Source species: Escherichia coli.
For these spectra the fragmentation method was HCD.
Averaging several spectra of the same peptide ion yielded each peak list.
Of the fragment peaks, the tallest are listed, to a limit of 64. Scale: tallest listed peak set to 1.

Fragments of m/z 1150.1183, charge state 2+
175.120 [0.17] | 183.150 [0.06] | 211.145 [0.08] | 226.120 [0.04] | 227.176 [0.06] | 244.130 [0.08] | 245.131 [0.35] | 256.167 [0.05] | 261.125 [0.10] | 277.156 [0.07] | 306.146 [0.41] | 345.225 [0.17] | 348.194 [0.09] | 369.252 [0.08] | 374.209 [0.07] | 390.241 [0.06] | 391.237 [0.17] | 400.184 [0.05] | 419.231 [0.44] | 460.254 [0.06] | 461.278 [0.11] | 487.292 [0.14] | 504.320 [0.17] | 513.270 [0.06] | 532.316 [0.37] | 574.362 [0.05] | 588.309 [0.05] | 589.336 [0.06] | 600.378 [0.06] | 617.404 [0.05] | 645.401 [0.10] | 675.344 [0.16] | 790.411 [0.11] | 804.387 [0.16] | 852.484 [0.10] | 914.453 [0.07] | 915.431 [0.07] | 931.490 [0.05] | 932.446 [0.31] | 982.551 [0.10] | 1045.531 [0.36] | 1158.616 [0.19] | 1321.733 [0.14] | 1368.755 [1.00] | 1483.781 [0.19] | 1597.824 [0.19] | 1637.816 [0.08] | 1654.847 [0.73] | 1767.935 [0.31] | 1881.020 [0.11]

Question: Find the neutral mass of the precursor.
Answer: Subtract 1.00728 from the m/z and multiply the result by 2: 2298.222 Da.

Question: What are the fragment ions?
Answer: 175.120 (y1 +R) | 345.225 (y3 +AV) | 460.254 (y4 +D) | 588.309 (y5 +Q) | 675.344 (y6 +S) | 804.387 (y7 +E) | 932.446 (y8 +Q) | 1045.531 (y9 +L) | 1158.616 (y10 +L) | 1368.755 (y12 +PL) | 1483.781 (y13 +D) | 1597.824 (y14 +N) | 1654.847 (y15 +G) | 1767.935 (y16 +L) | 1881.020 (y17 +L) | 306.146 (b3 +AAY) | 419.231 (b4 +L) | 532.316 (b5 +L) | 645.401 (b6 +L) | 931.490 (b9 +GND) | 790.411 (y14-H2O(2+)) | 1637.816 (y15-NH3) | 391.237 (a4) | 504.320 (a5) | 617.404 (a6) | 183.150 (internal-PL-CO) | 211.145 (internal-PL) | 227.176 (internal-LL) | 277.156 (internal-YL) | 348.194 (internal-AYL) | 390.241 (internal-YLL) | 400.184 (internal-LGND) | 461.278 (internal-AYLL)

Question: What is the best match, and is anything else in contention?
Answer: AAYLLLGNDPLLLQESQDAVR
Confidence in the match: near certain